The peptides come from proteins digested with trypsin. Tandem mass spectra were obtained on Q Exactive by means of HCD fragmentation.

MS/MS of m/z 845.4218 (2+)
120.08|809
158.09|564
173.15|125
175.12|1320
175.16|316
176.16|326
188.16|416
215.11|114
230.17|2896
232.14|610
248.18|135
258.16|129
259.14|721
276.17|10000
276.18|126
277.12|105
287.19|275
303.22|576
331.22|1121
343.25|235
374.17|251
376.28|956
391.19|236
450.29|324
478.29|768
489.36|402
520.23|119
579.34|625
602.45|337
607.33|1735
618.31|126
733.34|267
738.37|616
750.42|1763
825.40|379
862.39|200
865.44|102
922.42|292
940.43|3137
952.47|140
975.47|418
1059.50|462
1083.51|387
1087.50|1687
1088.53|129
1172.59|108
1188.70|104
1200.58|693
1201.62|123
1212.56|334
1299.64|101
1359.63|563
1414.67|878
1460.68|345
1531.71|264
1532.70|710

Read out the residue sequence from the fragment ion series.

The precursor, m/z 845.4218 with charge state 2+, has neutral mass 1688.829 Da.

Start at 19.018 (water plus a proton) and follow the y series from the C-terminus:
y1 175.12: +156.10 = R
y2 276.17: +101.05 = T
y3 391.19: +115.02 = D
y? 750.42: +359.23 = unidentified residues
y? 865.44: +115.02 = D
y? 952.47: +87.03 = S
y? 1083.51: +131.04 = M
y? 1212.56: +129.05 = E
y? 1359.63: +147.07 = F
Subtracting the last y ion from MH+: 330.21 = T with the terminal +229.16

Starting from a proton (1.007), the b series reads from the N-terminus:
b1 331.22: +330.21 = T with the terminal +229.16
b2 478.29: +147.07 = F
b3 607.33: +129.04 = E
b4 738.37: +131.04 = M
b5 825.40: +87.03 = S
b6 940.43: +115.03 = D
b7 1087.50: +147.07 = F
b8 1200.58: +113.08 = L/I
b9 1299.64: +99.06 = V
b10 1414.67: +115.03 = D
Step from the final b ion to the whole peptide (MH+ - H2O): 257.16 = a mass that would fit R + T

Peptide match [+229.1629]-TFEMSDFIVDTR; calc. mass 1688.828 Da. These steps cannot tell L from I.

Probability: 99%
Peak identities:
120.08	immonium F
158.09	y1-NH3
175.12	y1
230.17	cleaved tag
258.16	y2-H2O
259.14	y2-NH3
276.17	y2
277.12	int FE
303.22	a1
331.22	b1
374.17	y3-NH3
391.19	y3
450.29	a2
478.29	b2
579.34	a3
607.33	b3
738.37	b4
750.42	y6
825.40	b5
865.44	y7
922.42	b6-H2O
940.43	b6
952.47	y8
1059.50	a7
1083.51	y9
1087.50	b7
1172.59	a8
1200.58	b8
1212.56	y10
1299.64	b9
1359.63	y11
1414.67	b10